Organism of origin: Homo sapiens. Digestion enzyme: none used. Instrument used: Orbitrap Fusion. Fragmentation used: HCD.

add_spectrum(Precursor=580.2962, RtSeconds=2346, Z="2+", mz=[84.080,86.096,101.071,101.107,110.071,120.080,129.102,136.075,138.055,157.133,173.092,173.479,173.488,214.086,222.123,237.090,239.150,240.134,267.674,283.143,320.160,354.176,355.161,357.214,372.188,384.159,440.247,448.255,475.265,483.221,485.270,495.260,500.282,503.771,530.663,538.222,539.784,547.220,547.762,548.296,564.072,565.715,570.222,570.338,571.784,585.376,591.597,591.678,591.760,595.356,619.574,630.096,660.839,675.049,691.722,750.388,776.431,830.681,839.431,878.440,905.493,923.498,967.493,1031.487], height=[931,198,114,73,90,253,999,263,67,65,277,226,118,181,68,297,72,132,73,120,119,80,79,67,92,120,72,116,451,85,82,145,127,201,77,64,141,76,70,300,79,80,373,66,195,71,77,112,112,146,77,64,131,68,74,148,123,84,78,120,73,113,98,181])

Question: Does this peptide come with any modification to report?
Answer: Yes, as follows: oxidation on M8.

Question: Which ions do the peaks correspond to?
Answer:
  237.09 y2 +M[+15.9949]A
  384.16 y3 +F
  547.22 y4 +Y
  1031.49 y8
  372.19 b3 +KQD
  500.28 b4 +K
  776.43 b6 +IY
  923.50 b7 +F
  173.09 y2-CH4SO
  320.16 y3-CH4SO
  483.22 y4-CH4SO
  839.43 y7-CH4SO
  967.49 y8-CH4SO
  239.15 b2-H2O
  240.13 b2-NH3
  354.18 b3-H2O
  355.16 b3-NH3
  595.36 b5-H2O
  905.49 b7-H2O
  101.11 a1
  548.30 p-CH4SO 2+
  571.78 p-NH3 2+
  357.21 DKI internal
  485.27 QDKI internal
  84.08 immonium K-NH3
  86.10 immonium L/I
  101.07 immonium Q
  120.08 immonium F
  136.08 immonium Y

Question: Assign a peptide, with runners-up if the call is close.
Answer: KQDKIYFM[+15.9949]A [99%]

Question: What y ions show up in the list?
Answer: y2, y3, y4 and y8.